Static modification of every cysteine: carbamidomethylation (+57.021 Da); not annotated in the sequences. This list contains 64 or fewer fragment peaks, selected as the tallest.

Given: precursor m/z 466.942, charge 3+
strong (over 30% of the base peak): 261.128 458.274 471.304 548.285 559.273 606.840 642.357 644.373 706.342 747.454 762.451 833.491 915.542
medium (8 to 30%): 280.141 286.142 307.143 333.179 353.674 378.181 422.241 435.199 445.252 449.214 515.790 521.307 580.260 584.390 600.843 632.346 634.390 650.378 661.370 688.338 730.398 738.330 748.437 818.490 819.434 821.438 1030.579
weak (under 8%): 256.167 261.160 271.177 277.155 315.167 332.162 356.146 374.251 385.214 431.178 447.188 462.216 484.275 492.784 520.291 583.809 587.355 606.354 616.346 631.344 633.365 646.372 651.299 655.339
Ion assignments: 374.251 [y3 +AKR], 471.304 [y4 +P], 584.390 [y5 +L], 747.454 [y6 +Y], 818.490 [y7 +A], 915.542 [y8 +P], 458.274 [y8²⁺], 1030.579 [y9 +D], 515.790 [y9²⁺], 600.843 [y11²⁺ +GL], 650.378 [y12²⁺ +V], 256.167 [b3 +VVG], 484.275 [b5 +LD], 286.142 [internal GLD], 332.162 [internal PAY], 447.188 [internal DPAY]
Best candidate: VVGLDPAYLPAKR
Match confidence: 99%
Not ruled out: none in contention
Elemental formula: C65H107N17O17
Calculated mass: 1397.8031 Da
Matched intensity: 28%
Bond coverage: 10 of 12
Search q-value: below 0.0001
Source protein: Adventurous gliding motility protein (MXAN_2915, Q1D897)
Position in protein: 927-939

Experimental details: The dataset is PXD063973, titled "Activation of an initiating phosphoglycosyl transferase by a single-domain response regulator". The sample material stems from Myxococcus xanthus DK 1622. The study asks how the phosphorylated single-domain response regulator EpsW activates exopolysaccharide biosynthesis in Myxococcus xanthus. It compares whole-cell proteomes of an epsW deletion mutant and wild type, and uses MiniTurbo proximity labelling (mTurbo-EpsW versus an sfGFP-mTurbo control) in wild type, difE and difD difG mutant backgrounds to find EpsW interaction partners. Sample conditions: strain: DK1622 background; material: cells. Proteolysis: trypsin. The spectra come from Orbitrap Exploris 480, and fragmentation was by HCD.